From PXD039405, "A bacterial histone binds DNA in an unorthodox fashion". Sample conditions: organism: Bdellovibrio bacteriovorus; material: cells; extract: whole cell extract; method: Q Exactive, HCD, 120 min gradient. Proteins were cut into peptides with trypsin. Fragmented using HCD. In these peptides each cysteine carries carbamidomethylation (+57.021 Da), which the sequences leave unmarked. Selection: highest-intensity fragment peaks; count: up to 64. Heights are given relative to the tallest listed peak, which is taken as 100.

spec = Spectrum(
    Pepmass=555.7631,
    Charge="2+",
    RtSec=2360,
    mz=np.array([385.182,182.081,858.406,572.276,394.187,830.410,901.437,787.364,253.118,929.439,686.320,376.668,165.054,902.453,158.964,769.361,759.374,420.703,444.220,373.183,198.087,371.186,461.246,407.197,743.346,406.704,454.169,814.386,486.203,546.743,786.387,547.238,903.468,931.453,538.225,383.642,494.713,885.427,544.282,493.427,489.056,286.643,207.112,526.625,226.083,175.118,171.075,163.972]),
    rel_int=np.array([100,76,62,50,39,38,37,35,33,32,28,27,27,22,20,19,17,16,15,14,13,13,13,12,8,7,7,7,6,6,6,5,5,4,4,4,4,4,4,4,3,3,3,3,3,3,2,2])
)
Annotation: 182.081 [y1]; 253.118 [y2]; 286.643 [b5++]; 373.183 [b3]; 385.182 [b7-H2O++]; 394.187 [b7++]; 420.703 [b8-H2O++]; 444.220 [b4]; 544.282 [a5]; 572.276 [b5]; 686.320 [b6]; 759.374 [a7]; 769.361 [b7-H2O]; 787.364 [b7]; 830.410 [a8]; 858.406 [b8]; 929.439 [b9]
ID: RTDAQNTAAY, probability 99%
Mods: none
Chemical formula: C45H71N15O18
Cleavages seen: 7 of 9
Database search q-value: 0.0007
Organism: Escherichia coli
Neutral mass: 1109.512 Da
Termini: one end was not made by the enzyme
Order not shown by the fragments: R1-D3